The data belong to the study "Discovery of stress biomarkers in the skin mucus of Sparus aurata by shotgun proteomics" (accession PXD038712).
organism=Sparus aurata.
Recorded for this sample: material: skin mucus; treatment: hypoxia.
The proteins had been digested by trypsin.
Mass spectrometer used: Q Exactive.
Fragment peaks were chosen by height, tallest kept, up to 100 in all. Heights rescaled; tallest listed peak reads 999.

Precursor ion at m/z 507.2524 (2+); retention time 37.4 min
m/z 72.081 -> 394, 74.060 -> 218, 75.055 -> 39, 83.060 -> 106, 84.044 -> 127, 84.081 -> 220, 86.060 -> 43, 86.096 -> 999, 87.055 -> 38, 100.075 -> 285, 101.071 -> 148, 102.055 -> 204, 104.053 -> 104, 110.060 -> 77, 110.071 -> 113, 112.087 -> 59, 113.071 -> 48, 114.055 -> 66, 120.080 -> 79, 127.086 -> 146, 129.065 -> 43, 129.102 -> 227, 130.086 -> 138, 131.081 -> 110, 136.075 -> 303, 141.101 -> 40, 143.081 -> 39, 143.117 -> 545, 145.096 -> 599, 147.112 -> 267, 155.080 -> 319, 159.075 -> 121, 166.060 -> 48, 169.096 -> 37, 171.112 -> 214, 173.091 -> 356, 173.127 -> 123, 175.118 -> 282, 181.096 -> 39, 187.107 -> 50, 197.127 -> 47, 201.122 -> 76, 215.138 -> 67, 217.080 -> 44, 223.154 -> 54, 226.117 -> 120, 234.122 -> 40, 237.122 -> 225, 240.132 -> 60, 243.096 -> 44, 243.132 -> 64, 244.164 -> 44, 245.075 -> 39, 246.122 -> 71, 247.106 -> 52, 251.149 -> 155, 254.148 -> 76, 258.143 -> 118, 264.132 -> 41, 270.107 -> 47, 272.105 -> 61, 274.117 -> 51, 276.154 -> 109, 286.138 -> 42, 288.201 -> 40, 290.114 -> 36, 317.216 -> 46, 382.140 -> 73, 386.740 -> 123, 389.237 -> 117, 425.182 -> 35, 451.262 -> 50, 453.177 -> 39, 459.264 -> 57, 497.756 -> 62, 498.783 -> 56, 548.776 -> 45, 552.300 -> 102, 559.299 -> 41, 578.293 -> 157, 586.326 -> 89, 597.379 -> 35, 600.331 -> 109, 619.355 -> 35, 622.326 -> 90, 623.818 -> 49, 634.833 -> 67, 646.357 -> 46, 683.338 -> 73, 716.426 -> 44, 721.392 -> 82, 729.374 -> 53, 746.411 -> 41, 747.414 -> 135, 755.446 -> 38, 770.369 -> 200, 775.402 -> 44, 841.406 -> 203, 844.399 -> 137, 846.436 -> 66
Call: ATASMYLEK
Reliability: 99%
Other candidates: -
Elemental formula: C44H72N10O15S | Monoisotopic mass: 1012.4899 Da | Backbone bonds with an ion: 7 of 8 | Protein's organism: Sparus aurata | Measured neutral mass: 1012.490 Da
Labelled peaks: [(74.06, "T immonium"), (84.04, "E-18 immonium"), (84.08, "K-17 immonium"), (86.10, "L/I immonium"), (102.06, "E immonium"), (104.05, "M immonium"), (129.10, "y1-18"), (130.09, "y1-17"), (136.08, "Y immonium"), (145.10, "a2"), (147.11, "y1"), (155.08, "b2-18"), (173.09, "b2"), (226.12, "b3-18"), (258.14, "y2-18"), (272.11, "internal-ASM-18"), (276.15, "y2"), (290.11, "internal-ASM"), (382.14, "internal-SMY"), (389.24, "y3"), (453.18, "internal-ASMY"), (552.30, "y4"), (683.34, "y5"), (770.37, "y6"), (841.41, "y7")]